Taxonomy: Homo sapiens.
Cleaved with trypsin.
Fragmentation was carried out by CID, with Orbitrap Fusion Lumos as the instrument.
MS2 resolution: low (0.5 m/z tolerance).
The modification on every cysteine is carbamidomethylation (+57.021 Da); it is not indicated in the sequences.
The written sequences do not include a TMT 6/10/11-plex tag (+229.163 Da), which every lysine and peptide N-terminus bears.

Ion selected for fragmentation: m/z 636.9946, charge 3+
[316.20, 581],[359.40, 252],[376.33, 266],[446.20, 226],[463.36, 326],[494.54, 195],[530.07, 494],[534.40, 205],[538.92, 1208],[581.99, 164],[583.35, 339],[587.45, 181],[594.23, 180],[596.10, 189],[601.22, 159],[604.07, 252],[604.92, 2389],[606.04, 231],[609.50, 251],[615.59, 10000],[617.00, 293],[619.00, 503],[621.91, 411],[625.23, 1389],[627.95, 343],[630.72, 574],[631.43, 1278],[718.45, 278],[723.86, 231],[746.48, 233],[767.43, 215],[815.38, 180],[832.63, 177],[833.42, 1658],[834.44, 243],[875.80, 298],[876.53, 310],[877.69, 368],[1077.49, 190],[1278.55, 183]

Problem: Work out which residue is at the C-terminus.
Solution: Lysine, K.

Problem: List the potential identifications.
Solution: DTDNGTPFNSPASK (99%)

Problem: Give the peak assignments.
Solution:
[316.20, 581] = y4++,[359.40, 252] = ?,[376.33, 266] = y1,[446.20, 226] = b2,[463.36, 326] = y2,[494.54, 195] = ?,[530.07, 494] = ?,[534.40, 205] = y3,[538.92, 1208] = y8++,[581.99, 164] = ?,[583.35, 339] = ?,[587.45, 181] = ?,[594.23, 180] = ?,[596.10, 189] = ?,[601.22, 159] = ?,[604.07, 252] = ?,[604.92, 2389] = ?,[606.04, 231] = ?,[609.50, 251] = ?,[615.59, 10000] = ?,[617.00, 293] = ?,[619.00, 503] = ?,[621.91, 411] = ?,[625.23, 1389] = ?,[627.95, 343] = ?,[630.72, 574] = ?,[631.43, 1278] = y4,[718.45, 278] = y5,[723.86, 231] = ?,[746.48, 233] = ?,[767.43, 215] = b13++,[815.38, 180] = ?,[832.63, 177] = ?,[833.42, 1658] = b6,[834.44, 243] = b6 13C,[875.80, 298] = ?,[876.53, 310] = ?,[877.69, 368] = ?,[1077.49, 190] = b8,[1278.55, 183] = b10

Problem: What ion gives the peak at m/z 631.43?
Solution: The identity of the m/z 631.43 peak is y4: the last 4 residues (PASK), charge 1+.